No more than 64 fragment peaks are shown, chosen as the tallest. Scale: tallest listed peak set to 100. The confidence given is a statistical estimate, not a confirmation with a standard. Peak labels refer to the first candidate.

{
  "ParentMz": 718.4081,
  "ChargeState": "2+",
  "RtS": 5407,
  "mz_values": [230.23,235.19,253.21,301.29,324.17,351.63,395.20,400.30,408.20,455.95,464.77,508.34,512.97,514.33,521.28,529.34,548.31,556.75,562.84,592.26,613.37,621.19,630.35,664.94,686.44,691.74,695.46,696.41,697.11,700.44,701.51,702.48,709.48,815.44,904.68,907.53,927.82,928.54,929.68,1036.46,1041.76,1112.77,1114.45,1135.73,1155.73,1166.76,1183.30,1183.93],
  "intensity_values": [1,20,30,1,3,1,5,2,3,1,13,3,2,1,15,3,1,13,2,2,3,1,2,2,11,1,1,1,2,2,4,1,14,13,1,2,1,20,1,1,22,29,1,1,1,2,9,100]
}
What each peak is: 253.21 [y2 +PH], 324.17 [y3 +A], 395.20 [y4 +A], 508.34 [y5 +I], 400.30 [b2 +[TMT6plex]-AV], 529.34 [b3 +E], 701.51 [b5 +TA], 815.44 [b6 +N], 928.54 [b7 +I], 1041.76 [b8 +I], 1112.77 [b9 +A], 1183.93 [b10 +A], 235.19 [y2-H2O], 613.37 [b4-NH3], 709.48 [precursor-H2O(2+)], 702.48 [b5 13C], 929.68 [b7 13C]
Call: [TMT6plex]-AVETANIIAAPH 99%
Mods: a TMT 6/10/11-plex tag on the N-terminus
Formula: C61[13C]4H107N16[15N]O19
Mass error: -1.2 ppm
Cleavages seen: 8 of 11
Protein match: Histidine phosphatase family protein (PAPYR_4111, A0ABQ8UPT9)
Residues: 71-82
Measured neutral mass: 1434.802 Da
Termini: one end was not made by the enzyme
Residues whose order the peaks leave open: A1-V2, T4-A5, P11-H12

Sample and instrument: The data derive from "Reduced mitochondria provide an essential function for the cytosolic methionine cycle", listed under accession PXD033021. Sample origin: Paratrimastix pyriformis. Conditions of this sample: material: cells; tmt channels: differential centrifugation subcellular fractions (LOPIT). The protein sample was treated with trypsin for digestion. Measured on Orbitrap Fusion (CID). Fragment masses are of low resolution, good to about 0.5 m/z.